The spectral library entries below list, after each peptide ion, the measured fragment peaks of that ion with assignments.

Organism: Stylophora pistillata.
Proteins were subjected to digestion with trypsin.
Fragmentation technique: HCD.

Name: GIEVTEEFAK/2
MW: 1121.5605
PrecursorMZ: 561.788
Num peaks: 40
120.081 17 imm F
129.102 27 y1-H2O
136.075 17
143.118 100 a2
147.113 16 y1
171.113 46 b2
175.118 12
183.113 12
187.108 10
199.180 22
201.123 14 y2-NH3
211.107 9
215.138 9 IE-CO internal
218.150 12 y2
226.118 7
227.176 14
228.134 16
243.133 9 IE internal
244.129 7
272.171 7
300.153 14 b3
303.380 10
362.678 7 y6++
365.217 13 y3
399.256 11
494.259 8 y4
498.211 9
623.299 11 y5
681.330 9
724.351 45 y6
780.386 16
781.399 10
782.384 14
823.420 32 y7
879.453 17
894.490 20
895.469 29
934.451 9 y8-H2O
952.460 44 y8
1086.571 6
ID confidence: 99%

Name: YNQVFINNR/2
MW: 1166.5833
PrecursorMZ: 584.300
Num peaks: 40
120.081 44 imm F
129.102 32
136.076 75 imm Y
147.113 11
175.119 19 y1
185.165 14
197.128 8
199.180 11
200.139 17
201.124 9
213.160 9
215.138 9
233.092 12
242.018 13
249.159 9
261.087 10 b2-NH3
272.171 11
278.113 25 b2
314.170 10
357.019 11
389.143 11 b3-NH3
403.204 18 y3
406.171 18 b3
411.185 8
436.738 11
443.191 10
516.290 22 y4
575.798 10
638.327 12
663.357 100 y5
740.370 11
741.378 24
760.381 9
762.426 53 y6
794.415 14
804.409 18
847.411 18
873.456 9 y7-NH3
890.483 38 y7
940.440 16
ID confidence: 99%

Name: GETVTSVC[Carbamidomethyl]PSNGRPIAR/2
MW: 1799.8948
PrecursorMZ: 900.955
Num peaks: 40
126.933 11
129.103 17
175.119 61 y1
244.093 9
270.108 22 b3-H2O
272.172 47
288.119 26 b3
341.182 8
348.186 9
369.177 9 b4-H2O
420.228 9
446.223 42
456.295 43 y4
484.272 8 y9++
501.269 24
564.292 10 y10++
575.264 8 b6
657.332 8 y12++
707.870 10 y13++
720.333 8
725.377 9
796.425 9
807.925 82 y15++
878.943 32
883.447 34
891.951 52 p-H2O++
892.445 100 p-NH3++
950.520 42 y9-NH3
951.511 17
967.543 22 y9
1027.510 18
1110.545 40 y10-NH3
1209.617 8 y11-NH3
1296.634 17 y12-NH3
1300.611 10
1345.610 24 b13
1397.696 23 y13-NH3
1398.680 9
1626.774 28 b16
1644.801 9
ID confidence: 99%

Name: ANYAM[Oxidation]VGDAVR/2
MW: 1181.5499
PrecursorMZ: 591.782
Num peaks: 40
120.080 3
129.102 28
136.076 23 imm Y
147.112 6
159.076 4
175.119 17 y1
186.087 29 b2
186.123 8
210.025 81
212.040 21
262.150 10
268.012 11
275.170 3
285.040 26
345.223 10 y3
349.150 11 b3
377.216 4
384.106 3
403.158 3 b4-NH3
412.101 8
477.239 3
483.137 12
517.274 23 y5
521.268 3
571.320 13
616.340 22 y6
628.341 33
663.351 3
699.378 50 y7-CH4SO
753.415 9
763.375 22 y7
770.414 100 y8-CH4SO
798.346 3
810.407 9
834.416 21 y8
933.471 7 y9-CH4SO
955.458 7
972.488 18
973.479 10
997.467 7 y9
ID confidence: 99%

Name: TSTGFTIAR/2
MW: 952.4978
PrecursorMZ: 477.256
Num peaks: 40
120.080 66 imm F
129.102 21
130.086 6
136.075 85
143.081 19
143.117 16
147.112 6
161.092 51 a2
169.133 21
171.076 16 b2-H2O
175.118 17 y1
189.086 29 b2
197.128 17
198.887 6
203.067 5
246.155 12 y2
261.155 37
283.143 86
288.134 11
311.137 13
322.173 36
359.237 14 y3
374.208 32 y7-H2O++
376.181 7
383.192 15
408.720 19
447.217 32
456.291 13
460.285 53 y4
546.288 13
607.353 36 y5
643.339 74
664.377 89 y6
752.382 11
765.421 100 y7
782.378 6
840.398 13
852.455 18 y8
853.425 12
854.409 5
ID confidence: 99%